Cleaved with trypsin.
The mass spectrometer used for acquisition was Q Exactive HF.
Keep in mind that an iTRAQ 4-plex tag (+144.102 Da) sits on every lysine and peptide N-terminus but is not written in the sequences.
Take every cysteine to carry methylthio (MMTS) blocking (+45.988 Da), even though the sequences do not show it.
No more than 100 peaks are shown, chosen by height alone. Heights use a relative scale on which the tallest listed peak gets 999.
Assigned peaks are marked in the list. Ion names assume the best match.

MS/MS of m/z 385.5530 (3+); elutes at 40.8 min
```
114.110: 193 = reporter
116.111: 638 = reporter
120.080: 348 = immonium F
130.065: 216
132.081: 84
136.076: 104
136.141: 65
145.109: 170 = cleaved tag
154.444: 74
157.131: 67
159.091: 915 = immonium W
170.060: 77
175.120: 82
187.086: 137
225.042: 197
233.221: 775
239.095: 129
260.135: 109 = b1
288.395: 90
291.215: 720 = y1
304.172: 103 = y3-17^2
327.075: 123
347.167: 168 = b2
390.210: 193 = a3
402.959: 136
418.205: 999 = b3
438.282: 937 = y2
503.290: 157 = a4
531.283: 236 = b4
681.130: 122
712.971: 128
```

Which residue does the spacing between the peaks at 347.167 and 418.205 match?
Here the gap is 71.038, a match for alanine (A) with its residue mass of 71.037.

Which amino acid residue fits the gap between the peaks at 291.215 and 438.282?
Observed difference: 147.067. Matching residue: phenylalanine (F). Residue mass: 147.068.

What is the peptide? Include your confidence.
DSALWFK, 99%